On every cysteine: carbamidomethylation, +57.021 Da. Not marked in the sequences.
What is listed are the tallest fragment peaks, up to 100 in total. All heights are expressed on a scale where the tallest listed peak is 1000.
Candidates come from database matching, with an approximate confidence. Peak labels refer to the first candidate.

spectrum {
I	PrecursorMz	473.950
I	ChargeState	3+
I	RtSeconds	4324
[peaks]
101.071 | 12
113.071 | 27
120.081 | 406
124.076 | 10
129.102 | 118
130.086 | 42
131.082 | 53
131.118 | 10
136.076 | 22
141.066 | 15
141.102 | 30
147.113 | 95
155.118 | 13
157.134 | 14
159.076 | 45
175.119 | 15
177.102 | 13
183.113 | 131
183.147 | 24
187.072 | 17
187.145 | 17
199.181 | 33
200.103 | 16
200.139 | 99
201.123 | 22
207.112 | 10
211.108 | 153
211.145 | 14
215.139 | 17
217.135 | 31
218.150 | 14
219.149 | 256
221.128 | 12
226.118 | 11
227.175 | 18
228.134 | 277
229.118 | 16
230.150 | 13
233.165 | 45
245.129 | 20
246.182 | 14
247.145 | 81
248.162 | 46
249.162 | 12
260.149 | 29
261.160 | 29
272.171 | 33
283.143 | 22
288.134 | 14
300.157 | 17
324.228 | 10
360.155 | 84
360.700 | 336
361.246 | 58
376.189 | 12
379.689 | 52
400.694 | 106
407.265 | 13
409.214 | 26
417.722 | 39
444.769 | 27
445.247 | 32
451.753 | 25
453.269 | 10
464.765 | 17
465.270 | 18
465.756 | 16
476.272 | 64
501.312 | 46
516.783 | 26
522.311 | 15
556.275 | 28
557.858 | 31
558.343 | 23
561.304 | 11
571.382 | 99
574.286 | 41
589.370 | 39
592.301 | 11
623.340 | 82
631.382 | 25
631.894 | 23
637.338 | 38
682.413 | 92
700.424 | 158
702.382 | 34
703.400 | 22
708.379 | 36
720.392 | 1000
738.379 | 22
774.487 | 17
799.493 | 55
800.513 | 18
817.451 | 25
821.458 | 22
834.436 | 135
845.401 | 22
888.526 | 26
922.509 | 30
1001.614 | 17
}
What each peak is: {"imm(F)": 120.081, "y(1)-H2O": 129.102, "y(1)-NH3": 130.086, "a(2)": 131.082, "b(2)-H2O": 141.066, "y(1)": 147.113, "b(2)": 159.076, "y(2)": 246.182, "b(3)-H2O": 288.134, "y(8)++": 444.769, "b(9)++": 464.765, "b(9)++ M+1": 465.270, "y(9)++": 501.312, "y(10)++": 557.858, "y(5)": 589.370, "y(11)++": 631.382, "y(7)": 774.487, "y(8)": 888.526, "y(9)": 1001.614}
Proposed peptide: GTFLLNGKPFVVK [very strong]
Modified residues: none
Formula: C69H110N16O16
Monoisotopic mass: 1418.8286 Da
Backbone bonds with an ion: 9 of 12
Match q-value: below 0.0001
Neutral mass: 1418.828 Da
Residues the ladder does not order: G1-T2, G7-K8, F10-V11
Likely co-fragmented peptide: ADLAQTLADLHPR [z=3] - y(1) 175.119, b(2) 187.072, y(2) 272.171, b(3) 300.157, y(4) 522.311, y(5) 637.338, y(6) 708.379, y(7) 821.458, y(8) 922.509

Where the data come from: Peptides were generated by digestion with trypsin. Spectra from Orbitrap Exploris 480, fragmentation method HCD.